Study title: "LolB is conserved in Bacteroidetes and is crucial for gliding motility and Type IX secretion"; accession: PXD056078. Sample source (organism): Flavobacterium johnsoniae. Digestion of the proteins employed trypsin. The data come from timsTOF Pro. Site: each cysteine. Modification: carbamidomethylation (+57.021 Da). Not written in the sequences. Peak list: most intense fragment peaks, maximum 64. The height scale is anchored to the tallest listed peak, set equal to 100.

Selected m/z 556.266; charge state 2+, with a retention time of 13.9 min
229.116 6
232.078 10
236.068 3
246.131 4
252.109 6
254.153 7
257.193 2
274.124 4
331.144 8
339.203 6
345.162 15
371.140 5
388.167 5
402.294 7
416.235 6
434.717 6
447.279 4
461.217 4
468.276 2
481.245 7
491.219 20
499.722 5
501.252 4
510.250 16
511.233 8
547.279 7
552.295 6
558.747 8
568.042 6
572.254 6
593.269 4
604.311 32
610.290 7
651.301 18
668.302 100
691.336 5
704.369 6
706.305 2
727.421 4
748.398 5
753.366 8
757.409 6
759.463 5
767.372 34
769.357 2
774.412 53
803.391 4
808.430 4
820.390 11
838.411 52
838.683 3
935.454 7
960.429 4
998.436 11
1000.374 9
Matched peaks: 246.131 a2 | 274.124 b2 | 331.144 internal-CAV | 345.162 b3 | 388.167 internal-CAVG | 491.219 y9-NH3++ | 499.722 y9++ | 501.252 b5 | 593.269 y5-H2O | 668.302 y6 | 767.372 y7 | 774.412 y8-CH4SO | 820.390 y8-H2O | 838.411 y8 | 998.436 y9
Proposed sequence: ICAVGTTSM(ox)R (confidence 99%)
PTMs: oxidation on M9; Monoisotopic mass: 1110.5162 Da; From protein: S-adenosylmethionine:tRNA ribosyltransferase-isomerase (queA, A5FMM5); Position in protein: 257-266; Organism: Flavobacterium johnsoniae; Precursor neutral mass: 1110.517 Da; Residues the ladder does not order: T6-R10